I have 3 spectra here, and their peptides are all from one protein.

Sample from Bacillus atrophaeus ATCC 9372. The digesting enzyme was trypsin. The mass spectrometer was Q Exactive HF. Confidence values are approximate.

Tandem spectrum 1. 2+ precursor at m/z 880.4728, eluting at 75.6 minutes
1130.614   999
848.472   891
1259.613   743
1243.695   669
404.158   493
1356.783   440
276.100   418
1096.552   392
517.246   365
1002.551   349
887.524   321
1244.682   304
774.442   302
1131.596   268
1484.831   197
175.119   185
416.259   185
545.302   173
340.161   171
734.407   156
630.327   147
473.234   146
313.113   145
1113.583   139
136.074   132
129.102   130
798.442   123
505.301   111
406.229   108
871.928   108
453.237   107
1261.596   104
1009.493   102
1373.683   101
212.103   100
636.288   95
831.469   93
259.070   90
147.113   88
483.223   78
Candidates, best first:
* M(+15.99)QQLIQDITKEQLR | 0.99
Peak identities: 175.119 [y1] | 212.103 [b2-CH4SO] | 259.070 [b2-NH3] | 276.100 [b2] | 340.161 [b3-CH4SO] | 404.158 [b3] | 416.259 [y3] | 517.246 [b4] | 545.302 [y4] | 630.327 [b5] | 734.407 [y12-NH3²⁺] | 774.442 [y6] | 798.442 [y13-NH3²⁺] | 848.472 [precursor-CH4SO²⁺] | 887.524 [y7] | 1002.551 [y8] | 1113.583 [y9-NH3] | 1130.614 [y9] | 1243.695 [y10] | 1356.783 [y11] | 1484.831 [y12]

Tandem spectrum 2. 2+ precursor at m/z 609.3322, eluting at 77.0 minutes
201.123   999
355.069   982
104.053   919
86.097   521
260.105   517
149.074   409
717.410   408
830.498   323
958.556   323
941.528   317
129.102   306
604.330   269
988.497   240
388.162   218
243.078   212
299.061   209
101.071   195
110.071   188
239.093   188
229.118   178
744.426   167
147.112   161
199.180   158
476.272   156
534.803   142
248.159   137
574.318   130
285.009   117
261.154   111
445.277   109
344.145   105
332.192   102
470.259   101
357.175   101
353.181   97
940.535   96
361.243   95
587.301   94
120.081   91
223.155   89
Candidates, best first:
* MQQLIQDITK | 0.99
Peak identities: 86.097 [imm L/I] | 101.071 [imm Q] | 104.053 [imm M] | 129.102 [y1-H2O] | 147.112 [y1] | 201.123 [internal-DI-CO] | 229.118 [internal-DI] | 243.078 [b2-NH3] | 248.159 [y2] | 260.105 [b2] | 357.175 [internal-IQD] | 361.243 [y3] | 388.162 [b3] | 470.259 [internal-LIQD] | 476.272 [y4] | 534.803 [y9-H2O²⁺] | 587.301 [y5-NH3] | 604.330 [y5] | 717.410 [y6] | 830.498 [y7] | 940.535 [y8-H2O] | 941.528 [y8-NH3] | 958.556 [y8]

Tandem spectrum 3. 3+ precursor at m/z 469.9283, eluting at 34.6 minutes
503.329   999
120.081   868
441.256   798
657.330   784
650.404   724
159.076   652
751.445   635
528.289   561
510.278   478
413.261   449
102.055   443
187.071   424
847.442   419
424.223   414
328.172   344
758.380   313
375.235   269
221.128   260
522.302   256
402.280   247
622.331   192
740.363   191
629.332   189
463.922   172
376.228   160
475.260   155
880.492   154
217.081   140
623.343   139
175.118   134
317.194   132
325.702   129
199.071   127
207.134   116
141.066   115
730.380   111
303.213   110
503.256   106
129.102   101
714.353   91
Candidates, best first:
* RGGGISETFTVRK | 0.99
Peak identities: 102.055 [imm E] | 120.081 [imm F] | 129.102 [y1-H2O] | 199.071 [internal-SE-H2O] | 217.081 [internal-SE] | 303.213 [y2] | 325.702 [y5²⁺] | 328.172 [b4] | 376.228 [y6²⁺] | 402.280 [y3] | 413.261 [a5] | 441.256 [b5] | 463.922 [precursor-H2O³⁺] | 475.260 [y8-H2O²⁺] | 503.329 [y4] | 510.278 [b6-H2O] | 528.289 [b6] | 622.331 [b12-H2O²⁺] | 629.332 [a7] | 650.404 [y5] | 657.330 [b7] | 730.380 [a8] | 740.363 [b8-H2O] | 751.445 [y6] | 758.380 [b8] | 880.492 [y7]

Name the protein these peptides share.
Large ribosomal subunit protein bL19 (rplS, A0ABM5LW99).

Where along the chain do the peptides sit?
MQQLIQDITK (1-10), MQQLIQDITKEQLR (1-14), RGGGISETFTVRK (51-63).

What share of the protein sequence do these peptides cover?
The covered part amounts to 27 of 115 residues (23%).